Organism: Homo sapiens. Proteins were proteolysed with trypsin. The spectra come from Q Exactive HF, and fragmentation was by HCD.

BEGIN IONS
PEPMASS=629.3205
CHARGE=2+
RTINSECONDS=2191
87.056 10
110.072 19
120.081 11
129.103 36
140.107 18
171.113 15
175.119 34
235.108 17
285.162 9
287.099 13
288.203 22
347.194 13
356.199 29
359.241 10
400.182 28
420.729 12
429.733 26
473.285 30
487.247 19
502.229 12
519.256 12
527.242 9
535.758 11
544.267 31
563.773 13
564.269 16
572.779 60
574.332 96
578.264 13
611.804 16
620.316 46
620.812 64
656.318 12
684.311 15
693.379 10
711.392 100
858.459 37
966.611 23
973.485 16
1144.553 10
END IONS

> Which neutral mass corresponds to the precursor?
1256.626 Da [(m/z − 1.00728) × 2].

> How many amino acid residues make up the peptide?
It has 10 residues.

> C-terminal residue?
That is arginine (R).

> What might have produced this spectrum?
LGNDFHTNK[Propionyl]R (0.90)

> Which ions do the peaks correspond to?
711.392 -> y5, 574.332 -> y4, 620.812 -> precursor-NH3²⁺, 572.779 -> y9²⁺, 620.316 -> precursor-H2O²⁺, 858.459 -> y6, 175.119 -> y1, 544.267 -> y8²⁺, 473.285 -> y3, 356.199 -> y5²⁺, 400.182 -> b4, 429.733 -> y6²⁺, 110.072 -> immonium H, 487.247 -> y7²⁺, 564.269 -> y9-NH3²⁺, 973.485 -> y7, 171.113 -> b2, 684.311 -> b6, 287.099 -> internal GND, 563.773 -> y9-H2O²⁺, 347.194 -> y5-H2O²⁺, 656.318 -> a6, 420.729 -> y6-H2O²⁺, 535.758 -> y8-NH3²⁺, 120.081 -> immonium F, 693.379 -> y5-H2O, 1144.553 -> y9, 359.241 -> y2, 87.056 -> immonium N

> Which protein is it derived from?
Small ribosomal subunit protein eS17 (RPS17, P08708), residues 24 to 33.

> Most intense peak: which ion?
m/z 711.392 is labelled y5, which refers to the last 5 residues (HTNKR), charge 1+.

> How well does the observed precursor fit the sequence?
Compared with the calculated m/z (629.3204), the error amounts to +0.2 ppm.